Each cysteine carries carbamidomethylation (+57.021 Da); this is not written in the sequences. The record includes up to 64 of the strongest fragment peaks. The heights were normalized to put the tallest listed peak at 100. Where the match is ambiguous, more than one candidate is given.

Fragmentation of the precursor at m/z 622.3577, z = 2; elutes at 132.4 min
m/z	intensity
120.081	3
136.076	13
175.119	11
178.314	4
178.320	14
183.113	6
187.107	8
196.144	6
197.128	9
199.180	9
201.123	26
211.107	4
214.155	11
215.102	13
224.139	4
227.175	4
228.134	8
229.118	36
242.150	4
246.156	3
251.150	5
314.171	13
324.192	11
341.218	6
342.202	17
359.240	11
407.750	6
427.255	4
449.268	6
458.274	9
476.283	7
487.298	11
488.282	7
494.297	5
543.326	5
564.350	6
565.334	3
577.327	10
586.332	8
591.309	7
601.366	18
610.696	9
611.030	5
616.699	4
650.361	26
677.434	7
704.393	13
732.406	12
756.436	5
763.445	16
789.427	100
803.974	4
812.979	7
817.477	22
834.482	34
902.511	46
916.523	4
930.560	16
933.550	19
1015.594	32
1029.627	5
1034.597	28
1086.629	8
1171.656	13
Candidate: EVLLGMLELAR - uncertain, 50%; EVLLGMLEIAR - uncertain, 50%
Measured neutral mass: 1242.701 Da
Fragment annotation, assuming the first: 175.119: y1, 199.180: int(LL-28), 201.123: a2, 211.107: b2-18, 227.175: int(LL), 229.118: b2, 246.156: y2, 314.171: int(ELA), 324.192: b3-18, 342.202: b3, 359.240: y3, 427.255: int(LELA), 488.282: y4, 494.297: b5-18, 601.366: y5, 732.406: y6, 756.436: b7, 789.427: y7, 902.511: y8, 1015.594: y9
Probably mixed in: QLLNLLHTVALYQAIR, 3+, precursor 622.71. Ions: 242.150: b2, 487.298: y4, 650.361: y5, 763.445: y6, 834.482: y7, 933.550: b8, 1034.597: y9, 1171.656: y10

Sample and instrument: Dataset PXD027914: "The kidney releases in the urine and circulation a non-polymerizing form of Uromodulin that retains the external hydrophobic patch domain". The peptides result from digestion with trypsin. Tandem mass spectra were obtained by HCD.